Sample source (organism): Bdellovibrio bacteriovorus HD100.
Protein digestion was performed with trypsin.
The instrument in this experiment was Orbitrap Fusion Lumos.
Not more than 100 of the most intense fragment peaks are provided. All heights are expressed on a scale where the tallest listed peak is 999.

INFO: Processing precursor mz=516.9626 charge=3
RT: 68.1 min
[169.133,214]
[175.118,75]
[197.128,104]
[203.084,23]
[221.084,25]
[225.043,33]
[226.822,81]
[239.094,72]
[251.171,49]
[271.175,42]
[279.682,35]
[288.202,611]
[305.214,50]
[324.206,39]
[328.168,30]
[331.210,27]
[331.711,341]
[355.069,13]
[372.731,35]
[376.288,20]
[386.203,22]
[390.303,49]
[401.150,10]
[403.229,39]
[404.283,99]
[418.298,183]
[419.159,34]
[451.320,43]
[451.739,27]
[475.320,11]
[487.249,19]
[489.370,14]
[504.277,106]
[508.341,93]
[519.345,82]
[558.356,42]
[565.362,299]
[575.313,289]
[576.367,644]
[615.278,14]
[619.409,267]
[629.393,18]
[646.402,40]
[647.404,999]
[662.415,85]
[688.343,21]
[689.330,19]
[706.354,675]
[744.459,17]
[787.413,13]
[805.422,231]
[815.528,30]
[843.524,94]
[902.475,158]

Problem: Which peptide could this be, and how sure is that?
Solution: (tmtpro)-LTGAPVMATDLR
Match probability: 0.99
Lower-ranked matches: none

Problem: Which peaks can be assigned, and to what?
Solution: 169.133: PV-CO internal, 175.118: y1, 197.128: PV internal, 203.084: MA internal, 271.175: y2-NH3, 288.202: y2, 305.214: tag ion, 328.168: PVM internal, 386.203: y3-NH3, 390.303: a1, 403.229: y3, 418.298: b1, 419.159: MATD internal, 451.739: y8++, 487.249: y4-NH3, 504.277: y4, 519.345: b2, 558.356: b3-H2O, 575.313: y5, 576.367: b3, 615.278: PVMATD internal, 619.409: a4, 629.393: b4-H2O, 647.404: b4, 688.343: y6-H2O, 689.330: y6-NH3, 706.354: y6, 744.459: b5, 787.413: y7-H2O, 805.422: y7, 815.528: a6, 843.524: b6, 902.475: y8

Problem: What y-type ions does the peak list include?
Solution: y1, y2, y3, y4, y5, y6, y7 and y8.